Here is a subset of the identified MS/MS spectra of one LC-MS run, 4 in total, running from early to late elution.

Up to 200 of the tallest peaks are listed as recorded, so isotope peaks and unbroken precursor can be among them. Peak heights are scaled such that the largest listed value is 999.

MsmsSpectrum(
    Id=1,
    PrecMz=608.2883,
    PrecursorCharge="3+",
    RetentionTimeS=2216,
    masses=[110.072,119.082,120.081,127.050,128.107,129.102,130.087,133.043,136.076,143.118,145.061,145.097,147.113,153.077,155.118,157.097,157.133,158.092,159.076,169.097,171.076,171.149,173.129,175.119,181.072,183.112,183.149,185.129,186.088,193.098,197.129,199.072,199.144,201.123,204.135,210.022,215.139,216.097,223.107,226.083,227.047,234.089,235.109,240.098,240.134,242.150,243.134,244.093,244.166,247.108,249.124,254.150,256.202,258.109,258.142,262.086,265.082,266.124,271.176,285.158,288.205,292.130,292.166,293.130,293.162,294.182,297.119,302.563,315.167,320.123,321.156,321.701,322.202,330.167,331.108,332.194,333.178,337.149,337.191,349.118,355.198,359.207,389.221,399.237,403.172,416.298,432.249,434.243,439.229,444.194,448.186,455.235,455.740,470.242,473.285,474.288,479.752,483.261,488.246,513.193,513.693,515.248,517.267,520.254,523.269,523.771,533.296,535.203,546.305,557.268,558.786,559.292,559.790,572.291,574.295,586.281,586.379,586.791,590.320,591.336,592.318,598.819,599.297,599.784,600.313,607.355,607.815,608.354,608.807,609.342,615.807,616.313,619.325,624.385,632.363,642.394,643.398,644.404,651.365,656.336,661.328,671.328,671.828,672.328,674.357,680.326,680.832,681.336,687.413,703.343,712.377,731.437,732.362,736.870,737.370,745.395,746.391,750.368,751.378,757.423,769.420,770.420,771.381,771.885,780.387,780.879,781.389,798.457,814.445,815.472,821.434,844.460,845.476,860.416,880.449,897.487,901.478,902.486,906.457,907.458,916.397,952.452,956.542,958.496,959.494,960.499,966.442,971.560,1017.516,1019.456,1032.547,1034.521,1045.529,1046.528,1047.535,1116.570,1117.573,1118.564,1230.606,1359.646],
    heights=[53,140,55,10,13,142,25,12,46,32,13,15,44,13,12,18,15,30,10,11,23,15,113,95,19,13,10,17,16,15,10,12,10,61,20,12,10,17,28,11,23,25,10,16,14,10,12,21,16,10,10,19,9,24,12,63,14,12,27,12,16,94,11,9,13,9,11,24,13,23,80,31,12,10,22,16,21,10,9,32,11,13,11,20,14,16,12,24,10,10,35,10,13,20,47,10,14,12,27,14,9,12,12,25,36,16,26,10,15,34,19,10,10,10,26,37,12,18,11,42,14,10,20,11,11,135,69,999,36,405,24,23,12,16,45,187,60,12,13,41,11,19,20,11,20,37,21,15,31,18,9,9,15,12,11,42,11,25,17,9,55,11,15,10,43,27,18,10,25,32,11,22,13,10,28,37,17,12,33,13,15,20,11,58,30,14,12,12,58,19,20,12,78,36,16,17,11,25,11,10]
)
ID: TC(+57.02)SIENASGSGDPEKIR selected as M+2
Confidence: very high
Runners-up: -
Calculated mass: 1819.8370 Da; Organism: Tenebrio molitor; Observed mass: 1821.843 Da (M+2 peak)
Annotation: 175.119 (y1), 288.205 (y2), 416.298 (y3), 642.394 (y5), 321.701 (y5++), 757.423 (y6), 814.445 (y7), 901.478 (y8), 958.496 (y9), 479.752 (y9++), 1045.529 (y10), 523.269 (y10++), 1116.570 (y11), 558.786 (y11++), 1230.606 (y12), 615.807 (y12++), 1359.646 (y13), 680.326 (y13++), 736.870 (y14++), 780.387 (y15++), 262.086 (b2), 349.118 (b3), 158.092 (y1-NH3), 271.176 (y2-NH3), 624.385 (y5-H2O), 671.328 (y13-H2O++), 771.381 (y15-H2O++), 331.108 (b3-H2O), 444.194 (b4-H2O), 234.089 (a2), 216.097 (int. ASG), 330.167 (int. SIE), 355.198 (int. PEK), 133.043 (immonium C(cam)), 322.202 (y5++ iso1), 523.771 (y10++ iso1), 559.292 (y11++ iso1), 559.790 (y11++ iso2), 616.313 (y12++ iso1), 643.398 (y5 iso1), 644.404 (y5 iso2), 671.828 (y13-H2O++ iso1), 672.328 (y13-H2O++ iso2), 680.832 (y13++ iso1), 681.336 (y13++ iso2), 737.370 (y14++ iso1), 771.885 (y15-H2O++ iso1), 902.486 (y8 iso1), 959.494 (y9 iso1), 960.499 (y9 iso2), 1046.528 (y10 iso1), 1047.535 (y10 iso2), 1117.573 (y11 iso1)

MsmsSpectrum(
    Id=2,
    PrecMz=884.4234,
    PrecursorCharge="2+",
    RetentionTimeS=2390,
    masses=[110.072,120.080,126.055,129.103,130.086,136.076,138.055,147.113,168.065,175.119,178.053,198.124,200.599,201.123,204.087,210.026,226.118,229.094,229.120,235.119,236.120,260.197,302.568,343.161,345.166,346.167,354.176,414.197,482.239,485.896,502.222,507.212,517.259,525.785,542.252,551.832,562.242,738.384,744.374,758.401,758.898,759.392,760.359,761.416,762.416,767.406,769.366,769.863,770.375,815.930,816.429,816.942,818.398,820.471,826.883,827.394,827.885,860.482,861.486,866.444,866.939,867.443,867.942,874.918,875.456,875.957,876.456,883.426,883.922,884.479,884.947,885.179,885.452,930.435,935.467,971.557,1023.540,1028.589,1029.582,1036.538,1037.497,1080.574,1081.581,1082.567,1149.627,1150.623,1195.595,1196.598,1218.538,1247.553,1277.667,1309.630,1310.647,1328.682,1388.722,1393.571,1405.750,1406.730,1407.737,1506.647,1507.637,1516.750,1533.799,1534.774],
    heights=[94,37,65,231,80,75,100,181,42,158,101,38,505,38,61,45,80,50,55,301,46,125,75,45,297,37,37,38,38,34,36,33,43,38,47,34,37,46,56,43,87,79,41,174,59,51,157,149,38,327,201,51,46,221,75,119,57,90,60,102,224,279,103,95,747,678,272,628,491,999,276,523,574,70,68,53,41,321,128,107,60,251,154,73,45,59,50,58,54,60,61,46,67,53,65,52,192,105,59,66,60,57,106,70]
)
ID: IDNNNDGYVSREELK selected as M+2
Confidence: very high
Runners-up: -
Calculated mass: 1764.8279 Da; Organism: Tenebrio molitor; Observed mass: 1766.832 Da (M+2 peak)
Annotation: 147.113 (y1), 260.197 (y2), 761.416 (y6), 860.482 (y7), 1023.540 (y8), 1080.574 (y9), 1195.595 (y10), 1309.630 (y11), 769.366 (y13++), 826.883 (y14++), 229.120 (b2), 343.161 (b3), 1506.647 (b13), 129.103 (y1-H2O), 130.086 (y1-NH3), 760.359 (y13-H2O++), 201.123 (a2), 874.918 (precursor-NH3++), 883.426 (precursor++), 502.222 (int. SREE), 136.076 (immonium Y), 762.416 (y6 iso1), 769.863 (y13++ iso1), 861.486 (y7 iso1), 883.922 (precursor++ iso1), 1081.581 (y9 iso1), 1196.598 (y10 iso1)

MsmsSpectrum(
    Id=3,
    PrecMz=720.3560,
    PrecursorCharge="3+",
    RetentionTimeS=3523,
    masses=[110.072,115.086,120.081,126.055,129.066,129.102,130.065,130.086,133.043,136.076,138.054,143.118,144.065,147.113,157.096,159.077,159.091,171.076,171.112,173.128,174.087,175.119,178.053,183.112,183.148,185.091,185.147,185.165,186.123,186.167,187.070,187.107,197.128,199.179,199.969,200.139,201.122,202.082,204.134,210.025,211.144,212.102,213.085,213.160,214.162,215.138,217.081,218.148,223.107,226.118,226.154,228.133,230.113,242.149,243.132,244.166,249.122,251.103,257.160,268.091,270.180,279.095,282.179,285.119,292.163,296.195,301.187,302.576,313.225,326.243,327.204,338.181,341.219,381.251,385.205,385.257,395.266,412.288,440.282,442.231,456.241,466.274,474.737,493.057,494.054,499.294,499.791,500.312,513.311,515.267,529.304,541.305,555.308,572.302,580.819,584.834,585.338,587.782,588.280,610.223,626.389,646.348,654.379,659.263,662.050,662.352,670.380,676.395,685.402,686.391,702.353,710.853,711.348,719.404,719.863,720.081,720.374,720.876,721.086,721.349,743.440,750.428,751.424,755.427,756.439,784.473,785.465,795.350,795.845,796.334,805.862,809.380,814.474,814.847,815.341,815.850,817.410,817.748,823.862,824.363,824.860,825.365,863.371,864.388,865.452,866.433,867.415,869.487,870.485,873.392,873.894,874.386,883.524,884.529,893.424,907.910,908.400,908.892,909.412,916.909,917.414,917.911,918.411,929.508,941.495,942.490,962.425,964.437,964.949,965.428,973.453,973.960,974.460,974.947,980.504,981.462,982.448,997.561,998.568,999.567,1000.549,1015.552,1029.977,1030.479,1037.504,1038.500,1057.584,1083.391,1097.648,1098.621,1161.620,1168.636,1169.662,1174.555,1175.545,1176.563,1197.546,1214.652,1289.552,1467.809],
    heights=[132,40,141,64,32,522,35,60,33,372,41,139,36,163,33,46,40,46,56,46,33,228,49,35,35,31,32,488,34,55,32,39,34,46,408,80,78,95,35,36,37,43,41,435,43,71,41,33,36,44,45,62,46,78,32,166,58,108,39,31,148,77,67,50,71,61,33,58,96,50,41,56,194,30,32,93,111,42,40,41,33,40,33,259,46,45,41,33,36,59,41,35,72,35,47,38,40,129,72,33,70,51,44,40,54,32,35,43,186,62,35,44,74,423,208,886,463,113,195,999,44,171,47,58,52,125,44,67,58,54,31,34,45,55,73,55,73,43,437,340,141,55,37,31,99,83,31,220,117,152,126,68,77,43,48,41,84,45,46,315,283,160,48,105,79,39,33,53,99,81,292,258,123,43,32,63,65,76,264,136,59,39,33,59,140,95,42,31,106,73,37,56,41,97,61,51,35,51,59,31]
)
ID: VLLSVGGNEDHGDDGNIKYR selected as M+1
Confidence: very high
Runners-up: -
Calculated mass: 2157.0451 Da; Organism: Tenebrio molitor; Observed mass: 2158.046 Da (M+1 peak)
Annotation: 175.119 (y1), 338.181 (y2), 466.274 (y3), 750.428 (y6), 865.452 (y7), 1037.504 (y9), 1174.555 (y10), 587.782 (y10++), 795.350 (y14++), 823.862 (y15++), 873.392 (y16++), 916.909 (y17++), 973.453 (y18++), 213.160 (b2), 326.243 (b3), 626.389 (b7), 869.487 (b9), 814.847 (y15-H2O++), 815.341 (y15-NH3++), 864.388 (y16-H2O++), 907.910 (y17-H2O++), 908.400 (y17-NH3++), 964.437 (y18-H2O++), 964.949 (y18-NH3++), 395.266 (b4-H2O), 185.165 (a2), 110.072 (immonium H), 136.076 (immonium Y), 186.167 (a2 iso1), 214.162 (b2 iso1), 588.280 (y10++ iso1), 795.845 (y14++ iso1), 815.850 (y15-NH3++ iso1), 824.363 (y15++ iso1), 824.860 (y15++ iso2), 825.365 (y15++ iso3), 870.485 (b9 iso1), 873.894 (y16++ iso1), 917.414 (y17++ iso1), 917.911 (y17++ iso2), 918.411 (y17++ iso3), 973.960 (y18++ iso1), 974.460 (y18++ iso2), 1038.500 (y9 iso1)

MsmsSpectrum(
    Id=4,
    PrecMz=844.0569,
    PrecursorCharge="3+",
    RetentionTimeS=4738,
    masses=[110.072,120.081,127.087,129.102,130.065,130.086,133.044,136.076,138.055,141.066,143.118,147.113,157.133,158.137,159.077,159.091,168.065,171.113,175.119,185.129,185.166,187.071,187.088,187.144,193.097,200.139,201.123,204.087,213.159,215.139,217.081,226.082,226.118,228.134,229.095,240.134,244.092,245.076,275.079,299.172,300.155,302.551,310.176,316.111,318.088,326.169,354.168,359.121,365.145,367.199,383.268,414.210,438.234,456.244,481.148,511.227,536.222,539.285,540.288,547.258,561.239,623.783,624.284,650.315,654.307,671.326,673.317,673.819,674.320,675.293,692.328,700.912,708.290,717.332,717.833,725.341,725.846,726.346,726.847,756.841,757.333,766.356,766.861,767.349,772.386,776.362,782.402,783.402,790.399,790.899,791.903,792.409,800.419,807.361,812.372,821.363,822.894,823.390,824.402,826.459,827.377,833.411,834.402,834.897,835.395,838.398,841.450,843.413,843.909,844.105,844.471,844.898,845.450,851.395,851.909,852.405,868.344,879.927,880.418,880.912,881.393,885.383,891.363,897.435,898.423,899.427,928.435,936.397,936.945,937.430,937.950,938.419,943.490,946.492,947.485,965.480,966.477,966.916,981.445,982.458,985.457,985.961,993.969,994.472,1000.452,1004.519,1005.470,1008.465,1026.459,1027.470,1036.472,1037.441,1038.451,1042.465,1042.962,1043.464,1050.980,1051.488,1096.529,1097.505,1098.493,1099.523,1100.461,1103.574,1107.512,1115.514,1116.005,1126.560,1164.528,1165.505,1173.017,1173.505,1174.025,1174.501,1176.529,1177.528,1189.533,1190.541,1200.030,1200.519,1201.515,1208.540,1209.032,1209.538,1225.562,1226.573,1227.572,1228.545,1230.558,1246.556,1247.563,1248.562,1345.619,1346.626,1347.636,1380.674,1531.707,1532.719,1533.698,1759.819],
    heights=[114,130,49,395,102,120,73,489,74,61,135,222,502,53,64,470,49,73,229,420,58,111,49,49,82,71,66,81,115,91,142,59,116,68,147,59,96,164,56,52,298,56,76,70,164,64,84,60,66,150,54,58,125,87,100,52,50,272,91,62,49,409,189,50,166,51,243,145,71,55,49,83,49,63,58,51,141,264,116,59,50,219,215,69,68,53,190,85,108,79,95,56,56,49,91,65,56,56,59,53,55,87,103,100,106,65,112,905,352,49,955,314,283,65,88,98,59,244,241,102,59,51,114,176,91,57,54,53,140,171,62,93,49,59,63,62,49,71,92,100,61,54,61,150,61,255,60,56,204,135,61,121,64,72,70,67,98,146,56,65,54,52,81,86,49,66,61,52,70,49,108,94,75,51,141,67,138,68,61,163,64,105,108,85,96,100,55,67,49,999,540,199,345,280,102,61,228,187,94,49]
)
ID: IADENNNGGLWVGYEDKDTAGYK selected as M+1
Confidence: very high
Runners-up: -
Calculated mass: 2528.1456 Da; Organism: Tenebrio molitor; Observed mass: 2529.149 Da (M+1 peak)
Annotation: 147.113 (y1), 310.176 (y2), 367.199 (y3), 438.234 (y4), 539.285 (y5), 654.307 (y6), 782.402 (y7), 897.435 (y8), 1026.459 (y9), 1189.533 (y10), 1246.556 (y11), 623.783 (y11++), 1345.619 (y12), 673.317 (y12++), 1531.707 (y13), 766.356 (y13++), 822.894 (y14++), 851.395 (y15++), 879.927 (y16++), 936.945 (y17++), 993.969 (y18++), 1050.980 (y19++), 1115.514 (y20++), 1173.017 (y21++), 1208.540 (y22++), 185.129 (b2), 300.155 (b3), 885.383 (b9), 938.419 (b17++), 129.102 (y1-H2O), 130.086 (y1-NH3), 1008.465 (y9-H2O), 1228.545 (y11-H2O), 928.435 (y17-NH3++), 985.457 (y18-NH3++), 1042.465 (y19-NH3++), 1200.030 (y22-NH3++), 868.344 (b9-NH3), 157.133 (a2), 143.118 (int. GL-CO), 159.077 (int. AD-CO), 171.113 (int. GL), 187.071 (int. AD), 217.081 (int. DT), 226.082 (int. EN-H2O), 228.134 (int. GGL), 229.095 (int. NN), 244.092 (int. EN), 245.076 (int. DE), 359.121 (int. DEN), 414.210 (int. GGLW), 136.076 (immonium Y), 159.091 (immonium W), 158.137 (a2 iso1), 540.288 (y5 iso1), 624.284 (y11++ iso1), 673.819 (y12++ iso1), 674.320 (y12++ iso2), 766.861 (y13++ iso1), 783.402 (y7 iso1), 823.390 (y14++ iso1), 985.961 (y18-NH3++ iso1), 994.472 (y18++ iso1), 1027.470 (y9 iso1), 1042.962 (y19-NH3++ iso1), 1043.464 (y19-NH3++ iso2), 1051.488 (y19++ iso1), 1190.541 (y10 iso1), 1209.032 (y22++ iso1), 1209.538 (y22++ iso2), 1247.563 (y11 iso1), 1248.562 (y11 iso2), 1346.626 (y12 iso1), 1347.636 (y12 iso2), 1532.719 (y13 iso1)

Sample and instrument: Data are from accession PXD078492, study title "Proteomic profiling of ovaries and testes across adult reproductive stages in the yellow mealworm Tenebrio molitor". Organism of origin: Tenebrio molitor. Experimental condition: material: ovary; time: 1 days post-eclosion. The proteins were cleaved with trypsin. Instrument: Q Exactive HF (fragmentation by HCD).